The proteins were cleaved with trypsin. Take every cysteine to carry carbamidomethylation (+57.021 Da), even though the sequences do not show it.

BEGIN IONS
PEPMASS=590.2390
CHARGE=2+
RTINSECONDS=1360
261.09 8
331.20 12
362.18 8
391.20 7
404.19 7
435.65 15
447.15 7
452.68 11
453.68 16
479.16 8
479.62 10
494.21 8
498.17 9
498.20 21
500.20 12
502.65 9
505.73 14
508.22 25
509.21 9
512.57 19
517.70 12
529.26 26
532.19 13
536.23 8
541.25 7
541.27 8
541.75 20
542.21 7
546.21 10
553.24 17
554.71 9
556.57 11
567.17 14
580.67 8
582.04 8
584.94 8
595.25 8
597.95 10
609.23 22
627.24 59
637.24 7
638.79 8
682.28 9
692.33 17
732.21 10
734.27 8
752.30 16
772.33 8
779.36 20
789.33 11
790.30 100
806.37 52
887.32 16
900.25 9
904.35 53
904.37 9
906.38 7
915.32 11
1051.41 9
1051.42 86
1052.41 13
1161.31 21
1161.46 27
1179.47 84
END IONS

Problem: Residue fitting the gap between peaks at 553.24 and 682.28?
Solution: The gap comes to 129.04. The residue that fits is glutamate (E), residue mass 129.04.

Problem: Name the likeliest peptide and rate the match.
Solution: AGFNYES[Phospho]PSK (probable, 85%); alternatively AGFNYESPS[Phospho]K (outside chance, 15%)

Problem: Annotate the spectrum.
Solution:
331.20: y3
498.20: y4
627.24: y5
790.30: y6
904.35: y7
452.68: y7++
1051.41: y8
554.71: y9++
553.24: b5
682.28: b6
529.26: y5-H3PO4
609.23: y5-H2O
692.33: y6-H3PO4
806.37: y7-H3PO4
887.32: y7-NH3
517.70: y8-NH3++
505.73: y9-H3PO4++
546.21: y9-NH3++
541.25: precursor-H3PO4++
1179.47: precursor

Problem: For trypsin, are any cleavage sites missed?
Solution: It has none.

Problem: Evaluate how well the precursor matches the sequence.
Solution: Expected m/z 590.2395; deviation -0.9 ppm.